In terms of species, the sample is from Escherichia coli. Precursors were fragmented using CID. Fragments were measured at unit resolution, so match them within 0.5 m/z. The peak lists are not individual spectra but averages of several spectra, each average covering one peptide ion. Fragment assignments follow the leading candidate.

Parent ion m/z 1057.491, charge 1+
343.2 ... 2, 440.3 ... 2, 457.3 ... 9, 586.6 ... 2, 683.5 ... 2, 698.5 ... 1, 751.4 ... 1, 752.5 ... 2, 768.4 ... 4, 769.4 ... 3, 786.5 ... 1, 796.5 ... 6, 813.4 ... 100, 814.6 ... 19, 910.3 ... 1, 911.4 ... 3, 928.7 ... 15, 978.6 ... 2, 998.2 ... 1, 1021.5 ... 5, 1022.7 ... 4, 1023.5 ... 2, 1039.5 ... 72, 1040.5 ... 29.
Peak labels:
- 457.3: y4
- 768.4: b7-H2O
- 769.4: b7-H2O 13C
- 813.4: y7
- 814.6: y7 13C
- 928.7: y8
- 1039.5: p-H2O
Hits:
- EDLNENAPR | 99%
Modifications: none
Elemental formula: C42H68N14O18
Calculated monoisotopic mass: 1056.4836 Da
Backbone bonds with an ion: 3 of 8